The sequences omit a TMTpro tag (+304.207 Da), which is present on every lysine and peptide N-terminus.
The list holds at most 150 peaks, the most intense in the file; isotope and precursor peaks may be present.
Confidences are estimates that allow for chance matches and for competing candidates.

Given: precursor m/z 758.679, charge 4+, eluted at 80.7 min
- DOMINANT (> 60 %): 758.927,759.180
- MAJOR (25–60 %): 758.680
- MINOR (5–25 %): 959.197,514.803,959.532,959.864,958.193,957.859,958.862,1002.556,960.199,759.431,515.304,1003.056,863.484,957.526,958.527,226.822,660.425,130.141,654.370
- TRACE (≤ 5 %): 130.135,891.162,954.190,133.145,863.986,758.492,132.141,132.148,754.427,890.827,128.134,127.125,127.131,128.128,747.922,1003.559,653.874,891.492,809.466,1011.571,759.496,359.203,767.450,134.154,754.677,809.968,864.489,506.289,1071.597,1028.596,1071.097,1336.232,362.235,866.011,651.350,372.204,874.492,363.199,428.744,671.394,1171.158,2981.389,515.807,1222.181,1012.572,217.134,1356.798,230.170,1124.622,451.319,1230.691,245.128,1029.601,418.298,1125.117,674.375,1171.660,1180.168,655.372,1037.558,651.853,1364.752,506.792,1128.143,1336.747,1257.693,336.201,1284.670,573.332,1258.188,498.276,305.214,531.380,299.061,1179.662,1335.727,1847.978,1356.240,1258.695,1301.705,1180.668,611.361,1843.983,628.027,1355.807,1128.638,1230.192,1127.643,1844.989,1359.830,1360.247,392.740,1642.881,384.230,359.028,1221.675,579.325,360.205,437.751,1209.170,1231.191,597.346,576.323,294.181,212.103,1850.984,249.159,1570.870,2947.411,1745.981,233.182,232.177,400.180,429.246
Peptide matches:
  GPNTSLYIRPTLIGSEPFLGVRPSR (99%)
PTMs: only the fixed ones | Elemental formula: C131[13C]7H224N36[15N]2O38 | Monoisotopic mass: 3030.6939 Da | Intensity explained: 72% | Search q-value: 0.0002 | Source protein: branched-chain-amino-acid transaminase (ilvE, Q6MNU9) | Position in protein: 129-153 | Protein's organism: Bdellovibrio bacteriovorus | Precursor neutral mass: 3030.687 Da
Explained peaks:
127.13	reporter
127.13	reporter
128.13	reporter
128.13	reporter
130.14	reporter
130.14	reporter
132.14	reporter
132.15	reporter
133.15	reporter
134.15	reporter
212.10	int PN
217.13	int PF-CO
245.13	int PF
305.21	intact tag
336.20	y6++
359.20	y3
360.21	y3 isotope
362.24	b1
384.23	y7-NH3++
392.74	y7++
400.18	int PNTS
498.28	y4-NH3
506.29	y9-NH3++
506.79	y9-NH3++ isotope
514.80	y9++
515.30	y9++ isotope
515.81	y9++ 2nd isotope
573.33	b3
579.33	y10++
597.35	y5-NH3
628.03	y17+++
651.35	y12++
651.85	y12++ isotope
653.87	b9++
654.37	y6-NH3
655.37	y6-NH3 isotope
671.39	y6
674.38	b4
754.43	parent-NH3++++
754.68	parent-NH3++++ isotope
758.68	parent++++
758.93	parent++++ isotope
759.18	parent++++ 2nd isotope
759.43	parent++++ 3rd isotope
767.45	y7-NH3
809.47	b12++
809.97	b12++ isotope
863.48	y16++
863.99	y16++ isotope
864.49	y16++ 2nd isotope
866.01	b13++
874.49	b6
890.83	y24+++
891.16	y24+++ isotope
891.49	y24+++ 2nd isotope
1002.56	b16++
1003.06	b16++ isotope
1003.56	b16++ 2nd isotope
1011.57	y9-NH3
1012.57	y9-NH3 isotope
1028.60	y9
1029.60	y9 isotope
1037.56	b7
1071.10	y19-NH3++
1071.60	y19-NH3++ isotope
1124.62	b18++
1125.12	b18++ isotope
1127.64	y20-NH3++
1128.14	y20-NH3++ isotope
1128.64	y20-NH3++ 2nd isotope
1171.16	y21-NH3++
1171.66	y21-NH3++ isotope
1179.66	y21++
1180.17	y21++ isotope
1180.67	y21++ 2nd isotope
1221.68	y22-NH3++
1222.18	y22-NH3++ isotope
1230.19	y22++
1230.69	y22++ isotope
1231.19	y22++ 2nd isotope
1284.67	y12-NH3
1301.71	y12
1335.73	y24++
1336.23	y24++ isotope

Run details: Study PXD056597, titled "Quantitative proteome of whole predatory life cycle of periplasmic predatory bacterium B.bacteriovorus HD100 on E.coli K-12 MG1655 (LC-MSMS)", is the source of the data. The sample analysed here came from Bdellovibrio bacteriovorus HD100. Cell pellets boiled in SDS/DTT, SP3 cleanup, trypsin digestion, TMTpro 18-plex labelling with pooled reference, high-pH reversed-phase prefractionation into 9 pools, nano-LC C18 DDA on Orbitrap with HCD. Enzyme: trypsin. The peptides were measured on Orbitrap Fusion Lumos.